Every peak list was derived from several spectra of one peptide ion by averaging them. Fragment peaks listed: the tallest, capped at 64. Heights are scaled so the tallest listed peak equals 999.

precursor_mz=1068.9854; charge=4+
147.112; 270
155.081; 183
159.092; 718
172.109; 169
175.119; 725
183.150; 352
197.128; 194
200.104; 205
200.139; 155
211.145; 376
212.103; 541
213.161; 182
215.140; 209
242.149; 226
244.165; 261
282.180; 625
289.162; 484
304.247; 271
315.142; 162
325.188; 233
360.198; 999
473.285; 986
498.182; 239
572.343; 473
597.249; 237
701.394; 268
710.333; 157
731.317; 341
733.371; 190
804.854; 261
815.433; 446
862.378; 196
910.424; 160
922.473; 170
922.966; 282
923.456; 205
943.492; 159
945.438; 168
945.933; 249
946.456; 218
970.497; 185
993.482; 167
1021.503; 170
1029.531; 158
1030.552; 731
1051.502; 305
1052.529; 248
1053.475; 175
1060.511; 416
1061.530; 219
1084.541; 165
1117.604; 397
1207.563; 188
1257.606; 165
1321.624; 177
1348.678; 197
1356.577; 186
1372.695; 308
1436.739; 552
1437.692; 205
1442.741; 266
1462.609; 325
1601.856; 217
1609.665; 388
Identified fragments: 360.198: y3, 473.285: y4, 175.119: y1, 159.092: imm(W), 282.180: internal PLA, 289.162: y2, 572.343: y5, 815.433: y7, 1060.511: y9, 1609.665: b15, 211.145: internal PL, 183.150: internal PL-CO, 1462.609: b14, 701.394: y6, 945.933: b18^2, 498.182: b5, 597.249: b6, 242.149: internal LAG, 1061.530: y9 isotope, 946.456: y8, 1207.563: y10, 155.081: a2, 213.161: internal VL, 1321.624: y11, 993.482: b19-H2O^2, 1257.606: y11-CH4SO, 910.424: b17^2, 710.333: b7
Sequence: Q[-17.0265]AADEVLAGQHDDEFPLAIW[+15.9949]QTGSGTQSNM[+15.9949]NMNEVLANR
Match probability: 70%
Not ruled out: Q[-17.0265]AADEVLAGQHDDEFPLAIWQTGSGTQSNM[+15.9949]NM[+15.9949]NEVLANR [20%]; something else [10%]
Protein match: Fumarate hydratase class II (fumC, P05042)
Location: 75-113
Organism: Escherichia coli

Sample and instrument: The sample derives from Escherichia coli. The spectra were recorded with HCD fragmentation.